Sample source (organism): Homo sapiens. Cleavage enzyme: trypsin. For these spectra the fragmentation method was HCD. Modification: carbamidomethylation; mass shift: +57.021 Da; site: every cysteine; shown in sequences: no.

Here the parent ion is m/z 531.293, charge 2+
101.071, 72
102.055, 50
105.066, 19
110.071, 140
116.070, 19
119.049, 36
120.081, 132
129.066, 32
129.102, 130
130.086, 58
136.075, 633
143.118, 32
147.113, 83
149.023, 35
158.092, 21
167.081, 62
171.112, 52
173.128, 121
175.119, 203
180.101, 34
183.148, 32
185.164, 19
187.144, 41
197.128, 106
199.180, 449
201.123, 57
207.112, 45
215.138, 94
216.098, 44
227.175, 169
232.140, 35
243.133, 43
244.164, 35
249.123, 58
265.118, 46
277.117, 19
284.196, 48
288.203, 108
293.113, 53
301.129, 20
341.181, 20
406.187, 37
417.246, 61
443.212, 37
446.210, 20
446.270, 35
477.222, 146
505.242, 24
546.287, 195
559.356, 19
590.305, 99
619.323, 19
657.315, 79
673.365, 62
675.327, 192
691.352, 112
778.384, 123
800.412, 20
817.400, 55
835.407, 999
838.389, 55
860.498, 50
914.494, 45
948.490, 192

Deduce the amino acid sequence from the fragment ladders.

Precursor record: m/z 531.293 | charge 2+ | neutral mass 1060.571 Da.

From a start of water plus a proton (19.018), the y ions read from the C-terminal end:
y1 175.119: +156.101 = R
y3 406.187: +231.068 = a mass that would fit A + C(+57.02)
y4 477.222: +71.035 = A
y5 590.305: +113.083 = L/I
y6 691.352: +101.047 = T
y7 778.384: +87.032 = S
y8 835.407: +57.023 = G
y9 948.490: +113.083 = L/I
MH+ minus the last y ion: 113.09 = L/I

b ions: N-terminus first, starting mass one proton (1.007):
b2 227.175: +226.168 = a mass that would fit L/I + L/I
b3 284.196: +57.021 = G

Sequence with mass gaps: LLGSTLA[231.068]R. I and L are not distinguished.

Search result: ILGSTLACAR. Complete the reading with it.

231.068 = C[Carbamidomethyl]A (calculated 231.068)
Peptide mass: 1060.570 Da (calculated).

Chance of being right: 0.99
Assignments: LG-CO internal = 143.12, y1-NH3+ = 158.09, LG internal = 171.11, y1+ = 175.12, TL-CO internal = 187.14, TL-H2O internal = 197.13, a2+ = 199.18, TL internal = 215.14, b2+ = 227.18, b3+ = 284.20, y3+ = 406.19, y4+ = 477.22, y5+ = 590.31, y6+ = 691.35, y7+ = 778.38, y8-H2O+ = 817.40, y8+ = 835.41, y9+ = 948.49